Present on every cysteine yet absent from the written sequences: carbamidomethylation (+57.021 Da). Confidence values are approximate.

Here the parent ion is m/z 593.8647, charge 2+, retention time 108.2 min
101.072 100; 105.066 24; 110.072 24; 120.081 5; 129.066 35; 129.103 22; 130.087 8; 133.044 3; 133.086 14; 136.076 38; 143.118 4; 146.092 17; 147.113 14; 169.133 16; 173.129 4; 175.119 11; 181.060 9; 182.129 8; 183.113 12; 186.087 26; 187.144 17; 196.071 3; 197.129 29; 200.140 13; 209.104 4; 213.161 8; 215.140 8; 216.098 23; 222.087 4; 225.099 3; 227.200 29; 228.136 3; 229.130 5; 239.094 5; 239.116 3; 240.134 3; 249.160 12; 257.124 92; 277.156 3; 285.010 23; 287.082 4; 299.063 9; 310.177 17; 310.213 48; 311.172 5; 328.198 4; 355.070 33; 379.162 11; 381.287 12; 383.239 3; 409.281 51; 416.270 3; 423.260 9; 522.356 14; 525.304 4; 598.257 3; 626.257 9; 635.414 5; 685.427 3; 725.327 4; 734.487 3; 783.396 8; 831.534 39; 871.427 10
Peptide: AGQVPVLVIYK
Assignment confidence: near certain, 99%
PTMs: none
Monoisotopic mass: 1185.7121 Da
Backbone bonds with an ion: 8 of 10
Neutral mass: 1185.715 Da
Order not shown by the fragments: A1-G2, L7-V8
Peak assignments:
* 101.07 = a2
* 257.12 = b3
* 409.28 = VPVL internal
* 310.21 = PVL internal
* 831.53 = y7
* 136.08 = imm(Y)
* 129.07 = b2
* 129.10 = y1-H2O
* 310.18 = y2
* 147.11 = y1
* 423.26 = y3
* 130.09 = y1-NH3
* 635.41 = y5
* 229.13 = a3
* 685.43 = PVLVIY internal
* 416.27 = y7²⁺
* 734.49 = y6
* 239.12 = b3-H2O

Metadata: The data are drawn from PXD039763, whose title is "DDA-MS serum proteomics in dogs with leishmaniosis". Sample organism: Canis lupus familiaris. Conditions of this sample: material: serum; extract: SCX elution 100 mM NH4HCO3. Protein cleavage by trypsin. The measurements were made on Q Exactive.